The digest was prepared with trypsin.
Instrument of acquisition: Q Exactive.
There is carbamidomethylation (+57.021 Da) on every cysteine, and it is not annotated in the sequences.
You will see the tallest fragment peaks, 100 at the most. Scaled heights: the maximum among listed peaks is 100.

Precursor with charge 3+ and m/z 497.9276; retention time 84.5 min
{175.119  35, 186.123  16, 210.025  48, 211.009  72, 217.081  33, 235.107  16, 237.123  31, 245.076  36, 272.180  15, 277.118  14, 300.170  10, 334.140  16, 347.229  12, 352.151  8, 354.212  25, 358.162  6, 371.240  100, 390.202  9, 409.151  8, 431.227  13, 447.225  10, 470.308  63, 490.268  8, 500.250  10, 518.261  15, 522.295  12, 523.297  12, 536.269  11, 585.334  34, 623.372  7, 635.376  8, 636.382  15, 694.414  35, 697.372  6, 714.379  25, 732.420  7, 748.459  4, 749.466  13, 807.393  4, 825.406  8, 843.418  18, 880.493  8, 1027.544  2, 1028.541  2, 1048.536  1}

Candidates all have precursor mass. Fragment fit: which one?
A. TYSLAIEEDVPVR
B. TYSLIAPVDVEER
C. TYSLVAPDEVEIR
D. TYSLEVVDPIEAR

Answer A: TYSLAIEEDVPVR. Per candidate, the matched b and y ions number 10 for A, 4 for B, 3 for C and 4 for D.

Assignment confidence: very strong
Matched peaks: y1 175.12, y3++ 186.12, internal ED-CO 217.08, a2 237.12, internal ED 245.08, b3-H2O 334.14, b3 352.15, y3-NH3 354.21, y3 371.24, b4-H2O 447.23, y4 470.31, b5-H2O 518.26, b5 536.27, y5 585.33, y6 714.38, y7-H2O 825.41, y7 843.42, y9 1027.54, y9 isotope 1028.54